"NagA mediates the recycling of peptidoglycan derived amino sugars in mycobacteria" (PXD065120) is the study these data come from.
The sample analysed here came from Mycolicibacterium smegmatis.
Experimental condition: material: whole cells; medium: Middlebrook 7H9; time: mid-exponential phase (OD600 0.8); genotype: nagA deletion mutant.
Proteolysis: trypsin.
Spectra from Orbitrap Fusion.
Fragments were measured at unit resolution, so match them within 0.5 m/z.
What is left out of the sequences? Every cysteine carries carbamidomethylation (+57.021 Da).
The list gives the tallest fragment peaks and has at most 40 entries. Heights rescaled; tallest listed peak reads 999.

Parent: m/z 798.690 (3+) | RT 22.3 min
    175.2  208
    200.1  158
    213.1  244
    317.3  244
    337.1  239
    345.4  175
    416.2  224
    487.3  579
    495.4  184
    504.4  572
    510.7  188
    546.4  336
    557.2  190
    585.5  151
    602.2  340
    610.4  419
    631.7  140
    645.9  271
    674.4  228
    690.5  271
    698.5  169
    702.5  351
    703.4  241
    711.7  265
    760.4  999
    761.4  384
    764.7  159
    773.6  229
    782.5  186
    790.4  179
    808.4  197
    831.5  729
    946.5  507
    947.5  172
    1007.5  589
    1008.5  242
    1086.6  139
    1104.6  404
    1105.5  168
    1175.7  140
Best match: AQHTDHTTDPDAGTDAGTDAVAAR [99%]
Elemental formula: C95H148N32O41
Bonds covered: 16 of 23
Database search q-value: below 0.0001
Taxon: Mycolicibacterium smegmatis
Neutral mass: 2393.048 Da
Order taken from the database: A1-Q2, T4-H6, T7-D9, P10-D11
What each peak is: y1 175.2, b2 200.1, y3 317.3, b3 337.1, y4 416.2, y5 487.3, b9++ 504.4, y6 602.2, b11++ 610.4, y14++ or b12++ 645.9, b13++ 674.4, b6 690.5, y7 703.4, y8 760.4, y8 iso1 761.4, b15++ 782.5, y9 831.5, y10 946.5, y10 iso1 947.5, b9 1007.5, b9 iso1 1008.5, y12-H2O or b10-H2O 1086.6, y12 1104.6, y12 iso1 1105.5, y13 1175.7